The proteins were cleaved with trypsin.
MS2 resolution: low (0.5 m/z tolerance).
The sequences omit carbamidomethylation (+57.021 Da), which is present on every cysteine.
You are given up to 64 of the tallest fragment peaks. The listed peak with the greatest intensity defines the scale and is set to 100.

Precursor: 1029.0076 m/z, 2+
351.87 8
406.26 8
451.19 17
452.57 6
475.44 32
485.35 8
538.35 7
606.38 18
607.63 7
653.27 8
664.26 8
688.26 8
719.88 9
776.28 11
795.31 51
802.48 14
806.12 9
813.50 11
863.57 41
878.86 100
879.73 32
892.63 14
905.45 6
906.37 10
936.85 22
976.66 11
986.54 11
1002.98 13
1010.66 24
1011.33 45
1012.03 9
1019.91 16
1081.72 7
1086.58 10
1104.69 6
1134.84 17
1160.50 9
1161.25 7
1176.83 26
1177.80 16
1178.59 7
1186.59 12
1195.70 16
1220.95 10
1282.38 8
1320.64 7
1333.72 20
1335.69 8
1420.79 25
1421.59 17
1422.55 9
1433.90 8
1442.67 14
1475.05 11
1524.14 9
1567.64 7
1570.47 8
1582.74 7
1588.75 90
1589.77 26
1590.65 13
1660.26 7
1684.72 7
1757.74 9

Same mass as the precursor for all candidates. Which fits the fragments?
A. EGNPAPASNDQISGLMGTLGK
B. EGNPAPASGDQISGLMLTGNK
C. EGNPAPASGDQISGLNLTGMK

EGNPAPASNDQISGLMGTLGK, labeled A.

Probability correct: 0.99
Marked peaks: 451.19 (b5-H2O), 475.44 (y5), 538.35 (a6), 606.38 (y6), 795.31 (y16++), 863.57 (y9), 878.86 (y18++), 976.66 (y10), 1019.91 (precursor-H2O++), 1086.58 (y11-H2O), 1104.69 (y11), 1320.64 (b14-H2O), 1333.72 (y13), 1420.79 (y14), 1421.59 (y14 isotope), 1433.90 (b15-H2O), 1582.74 (b16), 1588.75 (y16), 1589.77 (y16 isotope)